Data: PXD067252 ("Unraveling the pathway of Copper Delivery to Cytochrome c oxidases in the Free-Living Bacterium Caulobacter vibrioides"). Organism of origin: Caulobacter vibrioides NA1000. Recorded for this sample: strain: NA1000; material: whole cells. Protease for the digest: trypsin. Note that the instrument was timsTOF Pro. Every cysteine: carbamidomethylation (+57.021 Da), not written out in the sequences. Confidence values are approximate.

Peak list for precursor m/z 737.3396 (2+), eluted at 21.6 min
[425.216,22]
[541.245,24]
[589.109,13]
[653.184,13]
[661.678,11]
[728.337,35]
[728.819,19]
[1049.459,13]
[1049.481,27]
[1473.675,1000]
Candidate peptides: {"RSGVGSQFDDYSR": "tentative"}
Precursor neutral mass: 1472.665 Da
Annotation:
y3 425.216
parent-H2O++ 728.337
parent-NH3++ 728.819
b10 1049.459
parent 1473.675